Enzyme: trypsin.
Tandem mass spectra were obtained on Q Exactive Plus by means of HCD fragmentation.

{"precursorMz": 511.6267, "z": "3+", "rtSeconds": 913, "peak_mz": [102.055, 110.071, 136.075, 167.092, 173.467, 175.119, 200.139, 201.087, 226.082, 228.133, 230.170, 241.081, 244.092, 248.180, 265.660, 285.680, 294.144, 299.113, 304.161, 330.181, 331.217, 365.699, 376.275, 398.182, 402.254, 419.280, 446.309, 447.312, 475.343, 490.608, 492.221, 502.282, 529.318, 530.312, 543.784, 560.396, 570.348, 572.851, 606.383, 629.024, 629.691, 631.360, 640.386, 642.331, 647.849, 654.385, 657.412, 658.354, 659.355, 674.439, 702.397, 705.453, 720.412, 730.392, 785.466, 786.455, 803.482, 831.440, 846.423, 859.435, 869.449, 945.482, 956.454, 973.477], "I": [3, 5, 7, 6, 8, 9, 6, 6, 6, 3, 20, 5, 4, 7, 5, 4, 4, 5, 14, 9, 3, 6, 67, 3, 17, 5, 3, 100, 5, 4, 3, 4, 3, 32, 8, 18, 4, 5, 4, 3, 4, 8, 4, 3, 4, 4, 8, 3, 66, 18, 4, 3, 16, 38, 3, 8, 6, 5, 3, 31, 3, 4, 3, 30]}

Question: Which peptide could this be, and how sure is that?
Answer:
#1 [TMT6plex]-TAQEAENLAK[TMT6plex]: 99%

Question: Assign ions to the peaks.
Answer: 447.312 [y2], 376.275 [y1], 659.355 [b4], 730.392 [b5], 530.312 [b3], 859.435 [b6], 973.477 [b7], 230.170 [cleaved tag], 674.439 [y4], 560.396 [y3], 402.254 [b2], 631.360 [a4], 786.455 [y5-17], 657.412 [y4-17], 803.482 [y5], 201.087 [internal EA], 200.139 [internal NL-28], 226.082 [internal EN-18], 831.440 [a6], 702.397 [a5], 244.092 [internal EN], 502.282 [y7^2], 945.482 [a7], 331.217 [b1], 642.331 [b4-17], 102.055 [imm E], 785.466 [y5-18], 956.454 [b7-17], 228.133 [internal NL]

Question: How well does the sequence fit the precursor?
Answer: The deviation from the calculated m/z of 511.6277 is -1.9 ppm.

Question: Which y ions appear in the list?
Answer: y1, y2, y3, y4, y5 and y7.

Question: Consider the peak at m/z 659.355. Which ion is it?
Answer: m/z 659.355 is assigned as b4, that is, the first 4 residues (TAQE), charge 1+.

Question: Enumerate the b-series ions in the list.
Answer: b1, b2, b3, b4, b5, b6 and b7.